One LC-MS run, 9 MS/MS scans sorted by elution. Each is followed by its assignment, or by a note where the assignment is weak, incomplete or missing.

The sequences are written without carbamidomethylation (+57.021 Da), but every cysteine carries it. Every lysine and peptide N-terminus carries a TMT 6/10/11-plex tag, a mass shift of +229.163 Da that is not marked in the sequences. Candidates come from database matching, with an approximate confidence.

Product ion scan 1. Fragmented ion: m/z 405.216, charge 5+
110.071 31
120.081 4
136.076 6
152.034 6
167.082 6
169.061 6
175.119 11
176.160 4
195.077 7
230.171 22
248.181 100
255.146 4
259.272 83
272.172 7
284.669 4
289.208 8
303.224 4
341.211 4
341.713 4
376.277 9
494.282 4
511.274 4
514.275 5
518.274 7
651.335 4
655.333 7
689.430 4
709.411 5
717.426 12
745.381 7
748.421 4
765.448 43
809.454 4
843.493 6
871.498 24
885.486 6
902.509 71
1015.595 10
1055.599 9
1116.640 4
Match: no confident match

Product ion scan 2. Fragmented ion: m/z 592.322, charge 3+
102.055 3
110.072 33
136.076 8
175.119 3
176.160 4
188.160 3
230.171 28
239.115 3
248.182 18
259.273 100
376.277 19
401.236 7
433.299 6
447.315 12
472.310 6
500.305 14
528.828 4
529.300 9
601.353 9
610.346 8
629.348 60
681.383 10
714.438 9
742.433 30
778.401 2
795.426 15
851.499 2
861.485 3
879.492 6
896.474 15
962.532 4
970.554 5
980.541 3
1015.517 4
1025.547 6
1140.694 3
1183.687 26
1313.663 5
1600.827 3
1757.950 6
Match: not identified

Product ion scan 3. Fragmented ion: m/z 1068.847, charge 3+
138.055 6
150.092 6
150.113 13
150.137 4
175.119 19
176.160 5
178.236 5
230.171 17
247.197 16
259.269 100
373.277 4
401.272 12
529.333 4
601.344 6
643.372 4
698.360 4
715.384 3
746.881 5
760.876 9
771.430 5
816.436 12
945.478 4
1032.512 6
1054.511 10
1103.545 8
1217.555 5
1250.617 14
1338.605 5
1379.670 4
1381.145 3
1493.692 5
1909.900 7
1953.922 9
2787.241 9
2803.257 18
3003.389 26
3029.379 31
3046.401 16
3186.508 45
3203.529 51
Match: none found

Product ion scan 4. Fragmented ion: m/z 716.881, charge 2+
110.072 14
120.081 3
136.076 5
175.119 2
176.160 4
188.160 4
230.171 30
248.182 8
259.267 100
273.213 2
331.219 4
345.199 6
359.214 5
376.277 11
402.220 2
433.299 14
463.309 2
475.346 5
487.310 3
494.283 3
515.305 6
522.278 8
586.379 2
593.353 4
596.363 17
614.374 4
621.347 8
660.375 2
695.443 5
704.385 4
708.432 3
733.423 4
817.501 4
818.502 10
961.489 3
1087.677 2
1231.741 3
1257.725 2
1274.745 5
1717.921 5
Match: none found

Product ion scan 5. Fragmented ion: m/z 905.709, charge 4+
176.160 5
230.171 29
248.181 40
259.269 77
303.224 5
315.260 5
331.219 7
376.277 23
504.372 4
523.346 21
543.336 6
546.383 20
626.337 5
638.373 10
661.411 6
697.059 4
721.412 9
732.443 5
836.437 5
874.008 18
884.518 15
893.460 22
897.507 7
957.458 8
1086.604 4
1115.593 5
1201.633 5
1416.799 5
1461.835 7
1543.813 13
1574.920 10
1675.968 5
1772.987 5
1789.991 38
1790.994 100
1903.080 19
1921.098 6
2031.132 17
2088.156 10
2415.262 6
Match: unidentified

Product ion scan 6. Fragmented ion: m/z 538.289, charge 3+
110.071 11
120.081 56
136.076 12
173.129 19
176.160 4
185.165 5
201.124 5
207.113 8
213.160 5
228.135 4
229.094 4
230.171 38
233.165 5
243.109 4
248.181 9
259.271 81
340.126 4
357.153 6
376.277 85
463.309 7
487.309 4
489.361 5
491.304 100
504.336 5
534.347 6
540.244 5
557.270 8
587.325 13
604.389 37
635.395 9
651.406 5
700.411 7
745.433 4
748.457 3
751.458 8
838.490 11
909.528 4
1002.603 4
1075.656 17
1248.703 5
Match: no peptide assigned

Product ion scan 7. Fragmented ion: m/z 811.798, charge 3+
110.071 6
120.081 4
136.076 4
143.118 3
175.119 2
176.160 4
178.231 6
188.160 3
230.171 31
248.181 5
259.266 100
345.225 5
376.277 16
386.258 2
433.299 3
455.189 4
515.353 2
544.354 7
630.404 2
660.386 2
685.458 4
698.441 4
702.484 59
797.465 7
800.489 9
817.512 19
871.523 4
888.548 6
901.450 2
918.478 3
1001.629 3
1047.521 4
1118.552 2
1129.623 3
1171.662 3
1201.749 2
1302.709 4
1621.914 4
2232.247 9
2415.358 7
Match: no reliable match

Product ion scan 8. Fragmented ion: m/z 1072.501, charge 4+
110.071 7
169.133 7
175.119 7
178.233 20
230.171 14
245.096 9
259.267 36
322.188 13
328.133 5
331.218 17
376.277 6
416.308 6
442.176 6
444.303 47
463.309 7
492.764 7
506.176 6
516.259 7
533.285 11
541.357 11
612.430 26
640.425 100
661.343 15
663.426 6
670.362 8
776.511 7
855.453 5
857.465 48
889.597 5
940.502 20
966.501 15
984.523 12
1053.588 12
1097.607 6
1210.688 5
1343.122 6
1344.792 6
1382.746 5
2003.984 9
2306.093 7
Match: unassigned

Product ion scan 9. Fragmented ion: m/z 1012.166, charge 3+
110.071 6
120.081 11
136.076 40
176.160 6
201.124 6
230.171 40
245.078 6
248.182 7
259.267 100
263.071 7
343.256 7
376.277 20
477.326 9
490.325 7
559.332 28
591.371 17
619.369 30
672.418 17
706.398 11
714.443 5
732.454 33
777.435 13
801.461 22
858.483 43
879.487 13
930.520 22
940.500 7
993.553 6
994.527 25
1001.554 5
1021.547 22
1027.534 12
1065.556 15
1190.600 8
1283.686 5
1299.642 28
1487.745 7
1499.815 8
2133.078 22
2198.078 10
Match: no peptide assigned

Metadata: Species sampled: Bacillus subtilis PY79. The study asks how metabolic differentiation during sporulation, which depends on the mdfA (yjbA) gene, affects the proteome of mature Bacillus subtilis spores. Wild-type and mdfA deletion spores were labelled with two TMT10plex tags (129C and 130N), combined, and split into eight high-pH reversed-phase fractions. The sample: strain: PY79; material: mature spores; extract: high pH reversed-phase peptide fraction; fraction: 4. The digesting enzyme was trypsin. These spectra were measured on Orbitrap Fusion.